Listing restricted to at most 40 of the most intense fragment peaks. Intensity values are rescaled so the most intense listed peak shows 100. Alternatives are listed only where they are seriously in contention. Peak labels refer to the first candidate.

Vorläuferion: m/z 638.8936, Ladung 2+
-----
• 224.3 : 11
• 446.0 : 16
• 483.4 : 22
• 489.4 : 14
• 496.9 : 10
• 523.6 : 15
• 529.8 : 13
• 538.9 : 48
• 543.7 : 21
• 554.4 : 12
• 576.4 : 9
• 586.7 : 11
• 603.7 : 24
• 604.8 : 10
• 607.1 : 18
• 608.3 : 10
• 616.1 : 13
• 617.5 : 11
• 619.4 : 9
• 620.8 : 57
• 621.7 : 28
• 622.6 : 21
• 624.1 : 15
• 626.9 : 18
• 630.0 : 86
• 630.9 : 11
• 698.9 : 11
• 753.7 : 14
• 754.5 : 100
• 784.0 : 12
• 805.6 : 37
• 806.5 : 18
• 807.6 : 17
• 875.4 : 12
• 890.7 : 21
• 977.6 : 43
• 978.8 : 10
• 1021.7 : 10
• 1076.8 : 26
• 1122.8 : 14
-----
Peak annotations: 483.4 = y4, 754.5 = y7, 890.7 = y8, 446.0 = y8^2, 977.6 = y9, 489.4 = y9^2, 1076.8 = y10, 538.9 = y10^2, 523.6 = b5, 1021.7 = b10, 1122.8 = b11, 630.0 = p-18^2, 978.8 = y9 M+1
Rank 1: SLVSK[Label:13C(6)15N(2)]GTLVQTK[Label:13C(6)15N(2)] (0.99)
Mods: a heavy SILAC label on K5 and a heavy SILAC label on K12; Molecular formula: C43[13C]12H101N11[15N]4O18; Calculated mass: 1275.7733 Da; Mass error: -0.5 ppm; Intensity explained: 48%; Precursor neutral mass: 1275.773 Da

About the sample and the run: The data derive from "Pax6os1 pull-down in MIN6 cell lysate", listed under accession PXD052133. The material is from Mus musculus. Sample conditions: strain: MIN6; material: cell lysate; treatment: RNA pull-down; bait: Pax6os1 (heavy) mixed with Slc16a1 3' UTR control (light). The protease used was trypsin. Spectra were acquired by CID fragmentation; the instrument was Orbitrap Fusion. MS2 resolution: low (0.5 m/z tolerance).